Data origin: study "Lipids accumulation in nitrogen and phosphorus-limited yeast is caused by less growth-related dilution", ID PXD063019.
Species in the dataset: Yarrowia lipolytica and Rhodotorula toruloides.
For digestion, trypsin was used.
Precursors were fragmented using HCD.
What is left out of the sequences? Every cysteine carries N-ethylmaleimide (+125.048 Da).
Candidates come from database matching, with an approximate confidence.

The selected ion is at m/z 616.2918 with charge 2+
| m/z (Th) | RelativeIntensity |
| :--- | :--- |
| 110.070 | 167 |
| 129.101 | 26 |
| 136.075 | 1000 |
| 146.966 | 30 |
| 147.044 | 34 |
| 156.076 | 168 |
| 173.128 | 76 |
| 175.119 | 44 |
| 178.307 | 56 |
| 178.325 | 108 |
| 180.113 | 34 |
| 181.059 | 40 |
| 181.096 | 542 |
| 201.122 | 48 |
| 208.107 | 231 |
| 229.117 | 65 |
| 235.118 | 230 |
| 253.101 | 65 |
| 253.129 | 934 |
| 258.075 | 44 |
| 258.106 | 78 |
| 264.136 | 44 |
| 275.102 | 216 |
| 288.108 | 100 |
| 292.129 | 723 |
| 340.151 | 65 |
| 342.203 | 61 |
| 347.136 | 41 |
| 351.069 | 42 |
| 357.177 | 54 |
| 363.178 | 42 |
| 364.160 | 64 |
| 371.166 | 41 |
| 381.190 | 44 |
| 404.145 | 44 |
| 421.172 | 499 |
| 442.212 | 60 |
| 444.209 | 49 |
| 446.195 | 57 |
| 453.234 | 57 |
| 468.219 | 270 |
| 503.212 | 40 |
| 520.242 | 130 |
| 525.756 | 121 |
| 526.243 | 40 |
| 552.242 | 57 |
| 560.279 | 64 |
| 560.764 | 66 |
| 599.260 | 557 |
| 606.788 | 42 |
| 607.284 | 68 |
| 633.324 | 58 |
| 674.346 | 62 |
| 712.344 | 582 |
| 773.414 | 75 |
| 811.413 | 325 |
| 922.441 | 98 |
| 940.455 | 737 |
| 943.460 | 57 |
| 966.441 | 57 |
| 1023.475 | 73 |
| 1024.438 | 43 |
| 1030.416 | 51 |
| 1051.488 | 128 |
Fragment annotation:
  156.076 y1
  253.129 y2
  381.190 y3
  468.219 y4
  599.260 y5
  712.344 y6
  811.413 y7
  940.455 y8
  292.129 b2
  421.172 b3
  520.242 b4
  633.324 b5
  235.118 y2-H2O
  363.178 y3-H2O
  364.160 y3-NH3
  922.441 y8-H2O
  1051.488 y9-NH3
  525.756 y9-H2O++
  526.243 y9-NH3++
  275.102 b2-NH3
  404.145 b3-NH3
  503.212 b4-NH3
  264.136 a2
  607.284 prec-H2O++
  201.122 internal-EV-CO
  229.117 internal-EV
  342.203 internal-EVI
  347.136 internal-MSQ
  357.177 internal-QEV
  110.070 immonium H
  136.075 immonium Y
Sequence: YQEVIMSQPH, 0.99
Mods: none | Precursor error: -1.0 ppm | Backbone bonds with an ion: 8 of 9 | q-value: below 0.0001 | Cleavage: one end was not made by the enzyme